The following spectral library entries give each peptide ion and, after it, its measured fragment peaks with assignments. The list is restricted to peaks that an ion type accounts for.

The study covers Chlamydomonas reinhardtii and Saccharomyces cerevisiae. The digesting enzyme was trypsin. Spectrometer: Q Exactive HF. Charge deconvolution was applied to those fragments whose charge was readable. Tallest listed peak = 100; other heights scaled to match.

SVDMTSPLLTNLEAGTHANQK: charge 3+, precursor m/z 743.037
159.113 -> 100 [a2] | 183.150 -> 13 [int(PL-CO)] | 185.093 -> 14 [int(SP)] | 187.108 -> 32 [b2] | 211.144 -> 18 [int(PL)] | 215.140 -> 11 [int(LT)] | 298.177 -> 11 [int(SPL)] | 302.135 -> 52 [b3] |
330.112 -> 11 [int(DMT-H2O)] | 348.123 -> 9 [int(DMT)] | 755.381 -> 21 [y7] | 826.417 -> 33 [y8] | 955.467 -> 22 [y9] | 1068.531 -> 19 [y10] | 1182.588 -> 21 [y11] | 1283.628 -> 56 [y12] |
1396.719 -> 13 [y13] | 1606.850 -> 37 [y15] | 1693.880 -> 18 [y16]
Est. probability: 99%

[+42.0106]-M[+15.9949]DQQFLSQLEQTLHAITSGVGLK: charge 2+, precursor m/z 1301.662
190.054 -> 29 [b1] | 244.092 -> 11 [int(DQ)] | 317.219 -> 19 [y3] | 372.151 -> 20 [int(DQQ)] | 433.138 -> 12 [b3] | 473.306 -> 11 [y5] | 497.199 -> 14 [b4-CH4SO] | 560.340 -> 12 [y6] |
561.196 -> 53 [b4] | 644.268 -> 19 [b5-CH4SO] | 661.387 -> 36 [y7] | 691.243 -> 5 [b5-NH3] | 708.265 -> 100 [b5] | 774.470 -> 19 [y8] | 821.349 -> 16 [b6] | 845.504 -> 25 [y9] |
982.566 -> 35 [y10] | 1095.655 -> 11 [y11] | 1196.701 -> 12 [y12] | 1307.741 -> 6 [y13-NH3] | 1324.754 -> 8 [y13] | 1453.797 -> 24 [y14] | 1566.885 -> 15 [y15] | 1677.903 -> 6 [y16-NH3] |
1694.932 -> 8 [y16] | 1764.929 -> 6 [y17-NH3] | 1781.982 -> 25 [y17] | 1895.076 -> 22 [y18] | 2042.136 -> 5 [y19]
Est. probability: 99%

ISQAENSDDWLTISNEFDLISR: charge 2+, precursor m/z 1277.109
175.120 -> 10 [y1] | 262.151 -> 17 [y2] | 375.236 -> 8 [y3] | 400.218 -> 6 [b4] | 488.319 -> 20 [y4] | 603.345 -> 5 [y5] | 750.416 -> 11 [y6] | 879.463 -> 6 [y7] |
993.499 -> 15 [y8] | 1080.532 -> 100 [y9] | 1193.616 -> 34 [y10] | 1294.662 -> 87 [y11] | 1407.747 -> 42 [y12] | 1593.834 -> 21 [y13] | 1708.854 -> 14 [y14] | 1910.915 -> 6 [y16] |
2153.990 -> 5 [y18]
Est. probability: 99%